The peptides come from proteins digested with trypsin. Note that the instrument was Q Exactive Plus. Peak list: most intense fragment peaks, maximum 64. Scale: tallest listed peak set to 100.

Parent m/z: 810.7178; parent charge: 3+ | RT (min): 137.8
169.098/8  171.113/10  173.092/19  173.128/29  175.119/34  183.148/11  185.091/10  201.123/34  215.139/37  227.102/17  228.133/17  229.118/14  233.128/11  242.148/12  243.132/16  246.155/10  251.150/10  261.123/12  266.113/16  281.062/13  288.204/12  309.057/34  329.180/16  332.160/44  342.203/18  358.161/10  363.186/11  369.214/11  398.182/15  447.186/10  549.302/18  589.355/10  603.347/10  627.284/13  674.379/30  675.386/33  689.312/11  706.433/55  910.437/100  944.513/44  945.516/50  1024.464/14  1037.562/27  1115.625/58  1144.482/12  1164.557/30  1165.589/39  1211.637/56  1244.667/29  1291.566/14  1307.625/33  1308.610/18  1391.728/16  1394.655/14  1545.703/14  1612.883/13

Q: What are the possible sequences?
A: IEDPYAISFSPWNPSVHDEAR
Conf.: 99%
Not ruled out: none

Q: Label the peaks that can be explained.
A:
y1: 175.12
a2: 215.14
b2: 243.13
y2: 246.16
internal PYA: 332.16
b3: 358.16
internal PWN: 398.18
internal DPYA: 447.19
y5: 627.28
b6: 689.31
y8: 910.44
y11: 1307.63
y12: 1394.66

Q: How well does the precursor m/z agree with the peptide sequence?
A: The m/z should be 810.7169 in theory, so the error is +1.1 ppm.